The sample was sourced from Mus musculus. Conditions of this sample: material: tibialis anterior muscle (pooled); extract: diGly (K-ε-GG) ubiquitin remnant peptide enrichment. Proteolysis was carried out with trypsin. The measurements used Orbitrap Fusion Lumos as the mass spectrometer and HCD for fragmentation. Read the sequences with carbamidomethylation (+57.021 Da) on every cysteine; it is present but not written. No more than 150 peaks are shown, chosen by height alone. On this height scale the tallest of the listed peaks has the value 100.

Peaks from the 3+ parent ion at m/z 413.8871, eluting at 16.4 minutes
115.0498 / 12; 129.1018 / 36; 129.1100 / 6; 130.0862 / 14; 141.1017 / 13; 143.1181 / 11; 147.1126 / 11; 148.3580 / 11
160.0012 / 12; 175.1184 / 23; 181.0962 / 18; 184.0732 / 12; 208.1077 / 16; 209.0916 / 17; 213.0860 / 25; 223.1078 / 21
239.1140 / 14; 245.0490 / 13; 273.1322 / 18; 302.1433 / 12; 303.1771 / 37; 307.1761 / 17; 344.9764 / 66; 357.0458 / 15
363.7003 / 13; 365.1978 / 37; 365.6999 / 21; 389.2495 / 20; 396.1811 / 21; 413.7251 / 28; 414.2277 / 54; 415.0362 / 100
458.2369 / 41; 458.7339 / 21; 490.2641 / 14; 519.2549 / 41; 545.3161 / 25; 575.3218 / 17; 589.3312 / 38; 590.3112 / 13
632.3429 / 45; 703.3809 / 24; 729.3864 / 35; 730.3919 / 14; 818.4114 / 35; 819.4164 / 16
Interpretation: QPVPDASK[GG]QR - near certain, 99%
PTMs: a diglycine remnant of ubiquitin on K8 | Molecular formula: C51H86N18O18 | Calculated mass: 1238.6367 Da | Explained intensity: 32% | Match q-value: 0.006 | Observed mass: 1238.639 Da
Assignments: 632.34 y4 | 519.25 b5-H2O | 458.24 y7^2 | 303.18 y2 | 818.41 y6 | 545.32 y3 | 703.38 y5 | 175.12 y1 | 458.73 y7^2 iso1 | 307.18 b3-H2O | 209.09 b2-NH3 | 208.11 b2-H2O | 819.42 y6 iso1